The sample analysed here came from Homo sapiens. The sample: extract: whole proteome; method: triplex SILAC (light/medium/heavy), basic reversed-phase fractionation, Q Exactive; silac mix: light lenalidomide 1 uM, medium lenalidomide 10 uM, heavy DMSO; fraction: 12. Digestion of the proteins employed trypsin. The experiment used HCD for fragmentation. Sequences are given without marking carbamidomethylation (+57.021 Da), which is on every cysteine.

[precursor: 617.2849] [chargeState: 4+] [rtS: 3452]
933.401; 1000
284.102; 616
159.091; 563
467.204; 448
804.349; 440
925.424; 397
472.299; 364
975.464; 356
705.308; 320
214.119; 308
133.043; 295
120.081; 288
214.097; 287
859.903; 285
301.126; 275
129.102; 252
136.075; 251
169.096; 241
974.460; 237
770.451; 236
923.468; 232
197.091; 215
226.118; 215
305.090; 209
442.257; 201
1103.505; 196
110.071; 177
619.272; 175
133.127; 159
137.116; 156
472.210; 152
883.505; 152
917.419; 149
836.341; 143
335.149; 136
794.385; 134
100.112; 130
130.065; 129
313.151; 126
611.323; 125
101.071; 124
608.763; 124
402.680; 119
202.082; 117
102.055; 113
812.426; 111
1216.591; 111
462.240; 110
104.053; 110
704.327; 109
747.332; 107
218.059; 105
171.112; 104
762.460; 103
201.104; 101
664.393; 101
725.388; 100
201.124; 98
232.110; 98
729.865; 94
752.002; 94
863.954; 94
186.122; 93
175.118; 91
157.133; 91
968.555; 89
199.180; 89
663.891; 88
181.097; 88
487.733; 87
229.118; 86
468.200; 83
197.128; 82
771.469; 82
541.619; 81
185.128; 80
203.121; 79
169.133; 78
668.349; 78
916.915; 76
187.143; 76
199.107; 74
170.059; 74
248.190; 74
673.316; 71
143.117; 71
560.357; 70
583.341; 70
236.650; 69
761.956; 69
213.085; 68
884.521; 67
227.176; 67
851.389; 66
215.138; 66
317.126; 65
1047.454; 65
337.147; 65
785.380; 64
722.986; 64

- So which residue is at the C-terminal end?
  Arginine, symbol R.

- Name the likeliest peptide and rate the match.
  VNSGCVMMENKLEGIGQFHCR - 0.99

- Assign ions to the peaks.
  101.071  immonium Q
102.055  immonium E
104.053  immonium M
110.071  immonium H
120.081  immonium F
133.043  immonium C(cam)
175.118  y1+
186.122  a2+
197.091  b2-NH3+
214.119  b2+
305.090  internal SGC
317.126  internal GCV
335.149  y2+
402.680  y6++
472.210  y3+
487.733  y8++
619.272  y4+
729.865  y12++
747.332  y5+
785.380  y13-H2O++
794.385  y13++
804.349  y6+
851.389  b16-H2O++
859.903  y14++
916.915  y15-NH3++
917.419  y15-NH3++ iso1
925.424  y15++
974.460  y8+
1103.505  y9+
1216.591  y10+